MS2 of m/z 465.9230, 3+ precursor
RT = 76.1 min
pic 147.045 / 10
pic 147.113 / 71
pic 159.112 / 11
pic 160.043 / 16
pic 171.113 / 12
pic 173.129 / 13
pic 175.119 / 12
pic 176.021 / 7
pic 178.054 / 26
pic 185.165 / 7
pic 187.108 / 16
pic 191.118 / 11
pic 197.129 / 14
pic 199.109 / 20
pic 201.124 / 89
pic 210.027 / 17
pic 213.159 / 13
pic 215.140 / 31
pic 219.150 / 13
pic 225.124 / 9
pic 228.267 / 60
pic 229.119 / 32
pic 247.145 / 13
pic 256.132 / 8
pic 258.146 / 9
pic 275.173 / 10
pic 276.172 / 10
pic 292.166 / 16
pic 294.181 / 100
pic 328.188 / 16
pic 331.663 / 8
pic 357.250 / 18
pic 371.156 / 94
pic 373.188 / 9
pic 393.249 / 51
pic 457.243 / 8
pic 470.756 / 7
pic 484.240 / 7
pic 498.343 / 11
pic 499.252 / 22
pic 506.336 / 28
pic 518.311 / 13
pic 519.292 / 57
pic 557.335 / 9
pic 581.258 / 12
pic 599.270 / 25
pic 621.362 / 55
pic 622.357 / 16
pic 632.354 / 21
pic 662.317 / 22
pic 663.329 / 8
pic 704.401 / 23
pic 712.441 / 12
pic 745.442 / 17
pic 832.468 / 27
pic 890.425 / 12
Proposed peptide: YKPTGDLDIVFK
Estimated probability: 0.99
Mods: none; Chemical formula: C66H102N14O19; Share of listed intensity explained: 42%; Bonds covered: 7 of 11; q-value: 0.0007; Precursor neutral mass: 1394.747 Da; Order not shown by the fragments: Y1-K2, P3-D6
Assigned peaks: 147.113: y1 | 197.129: y3^2 | 256.132: int. PTG | 276.172: y2-H2O | 292.166: b2 | 294.181: y2 | 328.188: int. DIV | 331.663: b6^2 | 371.156: int. PTGD | 393.249: y3 | 484.240: int. PTGDL | 506.336: y4 | 599.270: int. PTGDLD | 621.362: y5 | 662.317: b6 | 890.425: b8

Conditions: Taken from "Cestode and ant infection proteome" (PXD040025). organism=Temnothorax nylanderi. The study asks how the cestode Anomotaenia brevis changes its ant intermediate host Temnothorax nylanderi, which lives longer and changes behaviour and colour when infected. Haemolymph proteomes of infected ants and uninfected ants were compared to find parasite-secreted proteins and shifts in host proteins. Cleavage enzyme: trypsin. Which instrument and fragmentation? Q Exactive HF and HCD.